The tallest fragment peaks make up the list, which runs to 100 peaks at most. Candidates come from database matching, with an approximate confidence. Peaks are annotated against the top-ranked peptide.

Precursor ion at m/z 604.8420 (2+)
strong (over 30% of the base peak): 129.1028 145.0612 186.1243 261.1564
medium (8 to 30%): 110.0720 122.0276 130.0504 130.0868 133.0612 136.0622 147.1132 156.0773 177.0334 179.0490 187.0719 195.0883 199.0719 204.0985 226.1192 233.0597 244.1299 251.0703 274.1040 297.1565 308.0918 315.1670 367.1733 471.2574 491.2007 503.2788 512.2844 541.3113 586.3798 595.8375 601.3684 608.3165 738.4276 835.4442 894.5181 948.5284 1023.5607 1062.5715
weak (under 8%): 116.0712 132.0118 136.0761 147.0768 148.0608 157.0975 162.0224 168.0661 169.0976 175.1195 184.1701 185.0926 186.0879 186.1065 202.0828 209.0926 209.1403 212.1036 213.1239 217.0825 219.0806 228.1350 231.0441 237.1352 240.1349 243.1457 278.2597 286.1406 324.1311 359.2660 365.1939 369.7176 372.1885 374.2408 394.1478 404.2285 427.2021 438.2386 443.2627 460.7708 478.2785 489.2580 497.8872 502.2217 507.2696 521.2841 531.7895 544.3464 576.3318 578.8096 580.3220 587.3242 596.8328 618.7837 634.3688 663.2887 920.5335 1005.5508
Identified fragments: 147.1132 is y1 +K; 261.1564 is y2 +N; 374.2408 is y3 +I; 544.3464 is y5 +GL; 601.3684 is y6 +G; 738.4276 is y7 +H; 369.7176 is y7^2; 894.5181 is y9 +GV; 1023.5607 is y10 +E; 512.2844 is y10^2; 576.3318 is y11^2 +K; 186.1243 is b2 +GK; 315.1670 is b3 +E; 372.1885 is b4 +G; 471.2574 is b5 +V; 608.3165 is b6 +H; 835.4442 is b9 +GGL; 948.5284 is b10 +I; 1062.5715 is b11 +N; 531.7895 is b11^2; 129.1028 is y1-H2O; 130.0868 is y1-NH3; 243.1457 is y2-H2O; 244.1299 is y2-NH3; 1005.5508 is y10-H2O; 503.2788 is y10-H2O^2; 169.0976 is b2-NH3; 297.1565 is b3-H2O; 443.2627 is a5; 580.3220 is a6; 920.5335 is a10; 595.8375 is precursor-H2O^2; 228.1350 is internal GGL; 286.1406 is internal EGV; 365.1939 is internal HGGL; 110.0720 is imm H
Top candidate: GKEGVHGGLINK (confidence 99%)
PTMs: none
Chemical formula: C52H89N17O16
Theoretical neutral mass: 1207.6673 Da
Intensity explained: 48%
Bond coverage: 10 of 11
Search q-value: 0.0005
Measured neutral mass: 1207.669 Da

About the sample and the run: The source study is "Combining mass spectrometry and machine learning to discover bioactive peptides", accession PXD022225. The sample was taken from Mus musculus. The sample: material: liver; strain: C57BL/KS; genotype: Lepr db/+; health: lean control; time: age 15 weeks. Was there a digestion step? No, the peptides were measured without protease treatment. Fragmentation: HCD.